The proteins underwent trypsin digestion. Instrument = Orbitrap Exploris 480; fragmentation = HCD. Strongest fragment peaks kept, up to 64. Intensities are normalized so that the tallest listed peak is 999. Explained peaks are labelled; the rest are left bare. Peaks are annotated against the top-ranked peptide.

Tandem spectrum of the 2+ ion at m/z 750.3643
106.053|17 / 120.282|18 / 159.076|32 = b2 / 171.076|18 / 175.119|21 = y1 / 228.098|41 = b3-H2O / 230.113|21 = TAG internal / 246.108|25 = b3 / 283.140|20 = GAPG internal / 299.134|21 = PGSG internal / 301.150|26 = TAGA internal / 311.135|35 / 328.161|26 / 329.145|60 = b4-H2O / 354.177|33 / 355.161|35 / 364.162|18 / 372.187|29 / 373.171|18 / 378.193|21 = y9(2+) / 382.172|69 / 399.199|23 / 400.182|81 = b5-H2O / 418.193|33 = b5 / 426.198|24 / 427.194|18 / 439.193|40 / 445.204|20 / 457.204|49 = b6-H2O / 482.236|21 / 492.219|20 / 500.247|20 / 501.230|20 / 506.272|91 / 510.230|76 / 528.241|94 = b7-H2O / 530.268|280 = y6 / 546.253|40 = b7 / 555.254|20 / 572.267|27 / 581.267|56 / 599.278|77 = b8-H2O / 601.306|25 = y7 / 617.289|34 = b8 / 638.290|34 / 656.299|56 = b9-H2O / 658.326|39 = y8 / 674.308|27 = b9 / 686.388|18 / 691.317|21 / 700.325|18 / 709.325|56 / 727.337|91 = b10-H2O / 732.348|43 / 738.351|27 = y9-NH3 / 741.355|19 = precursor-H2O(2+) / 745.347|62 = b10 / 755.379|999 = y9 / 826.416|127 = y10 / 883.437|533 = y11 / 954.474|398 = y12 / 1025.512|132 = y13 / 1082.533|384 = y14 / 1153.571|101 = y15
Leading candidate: TGSTAGAAGAPGAPGSGGR
Probability: 0.99
Modified residues: none
Chemical formula: C59H98N22O24
Calculated monoisotopic mass: 1498.7124 Da
Precursor mass error: +1.1 ppm
Intensity explained: 80%
Cleavages seen: 13 of 18
Order not shown by the fragments: T1-G2, P14-G18